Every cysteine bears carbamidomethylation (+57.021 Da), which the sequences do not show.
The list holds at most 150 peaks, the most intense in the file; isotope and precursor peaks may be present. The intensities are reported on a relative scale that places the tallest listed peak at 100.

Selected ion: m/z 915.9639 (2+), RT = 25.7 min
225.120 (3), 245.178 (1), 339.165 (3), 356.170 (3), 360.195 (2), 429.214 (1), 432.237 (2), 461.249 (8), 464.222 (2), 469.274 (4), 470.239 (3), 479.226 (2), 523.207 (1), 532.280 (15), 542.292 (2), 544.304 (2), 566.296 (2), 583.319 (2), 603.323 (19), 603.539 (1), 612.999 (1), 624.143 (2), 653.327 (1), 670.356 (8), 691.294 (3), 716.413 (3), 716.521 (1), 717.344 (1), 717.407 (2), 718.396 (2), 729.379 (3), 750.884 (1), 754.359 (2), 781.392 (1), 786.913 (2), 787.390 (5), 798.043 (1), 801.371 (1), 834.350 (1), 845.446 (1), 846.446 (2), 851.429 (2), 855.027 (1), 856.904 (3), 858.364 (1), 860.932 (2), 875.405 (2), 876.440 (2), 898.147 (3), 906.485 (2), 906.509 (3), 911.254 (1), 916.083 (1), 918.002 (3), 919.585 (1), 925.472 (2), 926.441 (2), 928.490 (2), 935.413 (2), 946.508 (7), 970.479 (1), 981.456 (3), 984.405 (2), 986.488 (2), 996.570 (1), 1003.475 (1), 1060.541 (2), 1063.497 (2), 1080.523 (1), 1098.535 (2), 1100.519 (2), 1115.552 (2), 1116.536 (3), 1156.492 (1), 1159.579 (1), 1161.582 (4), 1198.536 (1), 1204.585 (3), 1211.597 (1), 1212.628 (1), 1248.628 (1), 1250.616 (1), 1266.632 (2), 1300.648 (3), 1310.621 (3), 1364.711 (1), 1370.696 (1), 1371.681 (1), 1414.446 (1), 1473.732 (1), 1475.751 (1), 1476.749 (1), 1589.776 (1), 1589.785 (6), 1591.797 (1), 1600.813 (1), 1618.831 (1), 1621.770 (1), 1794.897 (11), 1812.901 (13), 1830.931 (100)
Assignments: 225.120 is b2-NH3, 339.165 is b3-NH3, 360.195 is y3, 461.249 is y4, 469.274 is b4, 470.239 is int QNLN, 532.280 is y5, 566.296 is b5-NH3, 583.319 is b5, 603.323 is y6, 653.327 is b6-NH3, 670.356 is b6, 716.413 is y7, 729.379 is y14-H2O^2+, 754.359 is b7-NH3, 845.446 is y8, 928.490 is y9-H2O, 946.508 is y9, 986.488 is b9, 1060.541 is y10, 1115.552 is b10, 1161.582 is y11, 1211.597 is b11-NH3, 1248.628 is y12, 1370.696 is b13, 1475.751 is y14, 1476.749 is y14 iso1, 1589.785 is y15, 1830.931 is p
Call: LQNLNSTNTELAATQGR (prob. 0.99)
Mass error: -5.4 ppm | Matched intensity: 60% | Bonds covered: 13 of 16 | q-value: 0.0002 | Organism: Caulobacter vibrioides | Peptide ends: one end was not made by the enzyme

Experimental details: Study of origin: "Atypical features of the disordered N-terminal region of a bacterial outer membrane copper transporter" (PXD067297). The sample derives from Caulobacter vibrioides NA1000. Sample details: strain: NA1000; medium: PYE. Digestion of the proteins employed trypsin. Instrument = timsTOF Pro.